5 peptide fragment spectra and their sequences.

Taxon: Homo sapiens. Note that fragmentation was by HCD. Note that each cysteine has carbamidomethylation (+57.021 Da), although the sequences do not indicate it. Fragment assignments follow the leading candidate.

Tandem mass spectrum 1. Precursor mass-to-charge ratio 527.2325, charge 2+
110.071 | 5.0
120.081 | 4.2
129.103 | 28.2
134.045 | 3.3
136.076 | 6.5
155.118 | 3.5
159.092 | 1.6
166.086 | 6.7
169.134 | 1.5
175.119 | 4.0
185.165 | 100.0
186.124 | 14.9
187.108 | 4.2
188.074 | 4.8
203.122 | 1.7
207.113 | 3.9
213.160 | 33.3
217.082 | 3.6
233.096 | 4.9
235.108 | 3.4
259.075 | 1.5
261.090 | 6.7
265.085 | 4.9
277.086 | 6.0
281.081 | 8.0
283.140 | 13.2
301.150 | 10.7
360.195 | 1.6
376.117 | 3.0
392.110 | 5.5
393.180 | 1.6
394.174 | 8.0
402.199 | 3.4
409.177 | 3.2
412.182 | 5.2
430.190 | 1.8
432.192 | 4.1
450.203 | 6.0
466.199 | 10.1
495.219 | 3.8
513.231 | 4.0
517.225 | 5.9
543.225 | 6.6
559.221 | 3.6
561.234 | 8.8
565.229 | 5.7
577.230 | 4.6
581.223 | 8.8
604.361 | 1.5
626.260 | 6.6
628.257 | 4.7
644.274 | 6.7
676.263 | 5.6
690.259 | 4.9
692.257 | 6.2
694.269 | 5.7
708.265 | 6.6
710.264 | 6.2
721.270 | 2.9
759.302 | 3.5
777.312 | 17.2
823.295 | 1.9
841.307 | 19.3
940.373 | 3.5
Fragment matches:
134.045,y1
265.085,y2
393.180,y3
450.203,y4
565.229,y5
694.269,y6
841.307,y7
940.373,y8
213.160,b2
360.195,b3
432.192,y4-H2O
676.263,y6-H2O
777.312,y7-CH4SO
823.295,y7-H2O
185.165,a2
301.150,DGK internal
392.110,M[Oxidation]ED internal
430.190,EDGK internal
Best candidate: LVM[Oxidation]EDGKMD (95%)
PTMs: oxidation on M3
Chemical formula: C42H72N10O17S2
Theoretical neutral mass: 1052.4518 Da
Precursor error: -1.3 ppm
Precursor neutral mass: 1052.450 Da

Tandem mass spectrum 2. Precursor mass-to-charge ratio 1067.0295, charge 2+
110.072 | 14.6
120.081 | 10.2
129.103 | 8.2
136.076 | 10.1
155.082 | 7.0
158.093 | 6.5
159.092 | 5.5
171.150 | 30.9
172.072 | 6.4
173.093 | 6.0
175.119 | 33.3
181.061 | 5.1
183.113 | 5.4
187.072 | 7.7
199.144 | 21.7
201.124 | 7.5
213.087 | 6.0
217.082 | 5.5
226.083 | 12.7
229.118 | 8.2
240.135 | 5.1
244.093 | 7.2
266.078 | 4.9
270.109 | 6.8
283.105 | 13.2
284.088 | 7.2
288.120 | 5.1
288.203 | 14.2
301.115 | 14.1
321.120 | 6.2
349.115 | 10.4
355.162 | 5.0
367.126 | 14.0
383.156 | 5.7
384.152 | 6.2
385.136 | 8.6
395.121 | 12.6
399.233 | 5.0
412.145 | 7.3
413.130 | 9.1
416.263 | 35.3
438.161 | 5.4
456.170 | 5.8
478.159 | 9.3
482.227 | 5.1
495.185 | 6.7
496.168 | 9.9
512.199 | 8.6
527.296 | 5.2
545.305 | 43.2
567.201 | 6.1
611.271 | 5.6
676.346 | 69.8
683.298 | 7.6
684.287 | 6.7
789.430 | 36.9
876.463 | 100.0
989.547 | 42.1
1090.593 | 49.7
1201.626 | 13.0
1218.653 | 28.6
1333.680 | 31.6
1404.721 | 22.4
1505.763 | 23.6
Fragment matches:
175.119,y1
288.203,y2
416.263,y3
545.305,y4
676.346,y5
789.430,y6
876.463,y7
989.547,y8
1090.593,y9
1218.653,y10
1333.680,y11
1404.721,y12
1505.763,y13
199.144,b2
158.093,y1-NH3
399.233,y3-NH3
527.296,y4-H2O
1201.626,y10-NH3
482.227,b5-NH3
611.271,b6-NH3
171.150,a2
155.082,TA-H2O internal
172.072,NG internal
173.093,TA internal
183.113,LS-H2O internal
187.072,GE internal
201.124,LS internal
226.083,EN-H2O internal
229.118,VE internal
244.093,EN internal
270.109,GET-H2O internal
283.105,ENG-H2O internal
288.120,GET internal
301.115,ENG internal
Best candidate: VVENGETADQTLSLMEQLR (99%)
PTMs: none
Chemical formula: C88H149N25O34S
Theoretical neutral mass: 2132.0419 Da
Precursor error: +1.2 ppm
Precursor neutral mass: 2132.044 Da

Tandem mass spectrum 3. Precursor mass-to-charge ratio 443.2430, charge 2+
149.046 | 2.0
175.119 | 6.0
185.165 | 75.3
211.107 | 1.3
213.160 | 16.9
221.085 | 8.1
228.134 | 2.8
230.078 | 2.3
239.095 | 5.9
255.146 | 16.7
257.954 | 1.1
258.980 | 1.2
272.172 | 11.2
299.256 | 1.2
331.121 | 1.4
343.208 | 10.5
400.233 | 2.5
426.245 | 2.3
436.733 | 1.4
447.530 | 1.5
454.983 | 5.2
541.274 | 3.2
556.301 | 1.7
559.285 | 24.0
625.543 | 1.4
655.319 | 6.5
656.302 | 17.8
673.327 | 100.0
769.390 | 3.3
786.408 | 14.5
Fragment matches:
175.119,y1
272.172,y2
343.208,y3
559.285,y5
673.327,y6
786.408,y7
213.160,b2
255.146,y2-NH3
426.245,y4-H2O
541.274,y5-H2O
655.319,y6-H2O
656.302,y6-NH3
769.390,y7-NH3
185.165,a2
228.134,LN internal
230.078,ND internal
Best candidate: VLNDTAPR (99%)
PTMs: none
Chemical formula: C37H64N12O13
Theoretical neutral mass: 884.4716 Da
Precursor error: -0.2 ppm
Precursor neutral mass: 884.471 Da

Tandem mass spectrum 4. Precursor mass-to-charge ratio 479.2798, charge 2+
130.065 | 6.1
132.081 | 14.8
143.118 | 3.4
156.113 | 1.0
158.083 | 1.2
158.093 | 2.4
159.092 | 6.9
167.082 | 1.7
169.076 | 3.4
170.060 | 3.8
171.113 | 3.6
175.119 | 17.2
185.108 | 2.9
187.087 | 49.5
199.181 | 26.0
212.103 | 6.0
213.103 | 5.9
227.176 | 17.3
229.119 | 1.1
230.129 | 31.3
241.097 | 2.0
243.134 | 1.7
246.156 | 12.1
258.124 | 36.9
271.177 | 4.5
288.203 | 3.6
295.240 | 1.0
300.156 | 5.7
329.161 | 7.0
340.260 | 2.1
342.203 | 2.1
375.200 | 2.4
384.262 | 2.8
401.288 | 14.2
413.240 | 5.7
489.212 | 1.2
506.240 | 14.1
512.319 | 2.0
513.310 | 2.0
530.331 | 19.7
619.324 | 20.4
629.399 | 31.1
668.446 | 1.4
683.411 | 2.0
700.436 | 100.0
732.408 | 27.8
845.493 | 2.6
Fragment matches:
175.119,y1
288.203,y2
401.288,y3
530.331,y4
629.399,y5
700.436,y6
258.124,b2
329.161,b3
158.093,y1-NH3
271.177,y2-NH3
384.262,y3-NH3
512.319,y4-H2O
683.411,y6-NH3
230.129,a2
143.118,AV-CO internal
171.113,AV internal
229.119,VE internal
243.134,EL internal
300.156,AVE internal
342.203,VEL internal
413.240,AVEL internal
159.092,Imm-W
Best candidate: AWAVELIR (99%)
PTMs: none
Chemical formula: C45H72N12O11
Theoretical neutral mass: 956.5444 Da
Precursor error: +0.7 ppm
Precursor neutral mass: 956.545 Da
Probable second peptide in the scan: LLILMEAR (2+), giving b2 227.176, y2 246.156, b3 340.260, y3 375.200, y4 506.240, y5 619.324, y6 732.408, y7 845.493

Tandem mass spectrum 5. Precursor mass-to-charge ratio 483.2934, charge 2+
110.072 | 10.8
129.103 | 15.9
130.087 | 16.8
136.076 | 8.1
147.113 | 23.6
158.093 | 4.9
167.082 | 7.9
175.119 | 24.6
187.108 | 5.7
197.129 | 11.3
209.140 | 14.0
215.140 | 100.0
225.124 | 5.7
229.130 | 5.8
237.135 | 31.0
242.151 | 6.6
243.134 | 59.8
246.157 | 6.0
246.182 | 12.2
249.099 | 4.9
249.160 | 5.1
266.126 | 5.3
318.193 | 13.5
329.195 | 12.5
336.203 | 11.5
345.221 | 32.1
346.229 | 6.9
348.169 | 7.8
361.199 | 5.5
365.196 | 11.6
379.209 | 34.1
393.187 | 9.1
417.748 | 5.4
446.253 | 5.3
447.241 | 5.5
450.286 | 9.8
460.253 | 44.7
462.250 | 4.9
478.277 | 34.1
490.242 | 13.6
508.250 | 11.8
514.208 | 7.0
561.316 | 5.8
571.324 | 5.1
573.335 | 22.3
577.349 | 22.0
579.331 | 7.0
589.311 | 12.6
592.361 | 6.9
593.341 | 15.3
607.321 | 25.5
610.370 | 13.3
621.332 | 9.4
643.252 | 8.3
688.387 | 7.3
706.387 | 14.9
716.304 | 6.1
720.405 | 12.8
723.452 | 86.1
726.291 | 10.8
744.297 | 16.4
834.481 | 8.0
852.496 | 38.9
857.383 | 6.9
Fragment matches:
147.113,y1
246.182,y2
610.370,y5
723.452,y6
852.496,y7
243.134,b2
621.332,b5
720.405,b6
129.103,y1-H2O
130.087,y1-NH3
593.341,y5-NH3
834.481,y7-H2O
417.748,y7-H2O 2+
225.124,b2-H2O
215.140,a2
209.140,HV-CO internal
237.135,HV internal
242.151,LQ internal
266.126,QH internal
336.203,HVV internal
365.196,QHV internal
379.209,LQH internal
478.277,LQHV internal
508.250,ELQH internal
110.072,Imm-H
Best candidate: IELQHVVK (99%)
PTMs: none
Chemical formula: C44H76N12O12
Theoretical neutral mass: 964.5706 Da
Precursor error: +1.7 ppm
Precursor neutral mass: 964.572 Da